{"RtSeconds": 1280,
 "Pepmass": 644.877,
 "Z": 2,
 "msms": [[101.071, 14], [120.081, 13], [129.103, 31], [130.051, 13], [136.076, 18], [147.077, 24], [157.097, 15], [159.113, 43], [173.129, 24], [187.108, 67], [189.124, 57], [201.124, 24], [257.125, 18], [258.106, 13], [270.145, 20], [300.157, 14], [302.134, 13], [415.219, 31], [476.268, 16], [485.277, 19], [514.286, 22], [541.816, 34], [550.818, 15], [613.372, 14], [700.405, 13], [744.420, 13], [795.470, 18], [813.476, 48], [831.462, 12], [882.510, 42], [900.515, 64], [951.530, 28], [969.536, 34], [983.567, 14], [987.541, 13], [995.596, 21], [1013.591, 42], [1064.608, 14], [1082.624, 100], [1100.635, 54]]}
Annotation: b12-H2O at 1082.624, internal SV at 187.108, b10 at 900.515, y2 at 189.124, b12 at 1100.635, b9 at 813.476, internal SV-CO at 159.113, b11 at 1013.591, b10-H2O at 882.510, b12-H2O++ at 541.816, a2 at 129.103, internal SI-CO at 173.129, internal SI at 201.124, b11-H2O at 995.596, b6 at 485.277, b9-H2O at 795.470, y5 at 476.268, b12++ at 550.818, b2 at 157.097, b7 at 613.372, b8 at 700.405
Hits:
1. VGLGGTKSISISVA: very strong
PTMs: none | Monoisotopic mass: 1287.7398 Da | Bond coverage: 8 of 13 | Protein match: Keratin, type II cytoskeletal 2 epidermal (KRT2, P35908) | Species: Homo sapiens | Order taken from the database: V1-G2, L3-T6, V13-A14

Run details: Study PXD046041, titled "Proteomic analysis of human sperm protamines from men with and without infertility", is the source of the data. Sample from Homo sapiens. The study assesses protamine isoforms and post-translational modifications in human sperm to find how they differ in infertile men with reduced sperm motility or low sperm count. Sperm from fertile normozoospermic men, infertile asthenozoospermic men and infertile oligoasthenoteratozoospermic men were analysed by top-down and bottom-up LC-MS. These bottom-up runs digest gel-isolated protamine bands with trypsin, chymotrypsin or elastase. Experimental condition: material: sperm; extract: acid-extracted protamines, gel bands of protamine 1 and 2. Digestion: chymotrypsin. Mass spectrometer used: Orbitrap Fusion Lumos.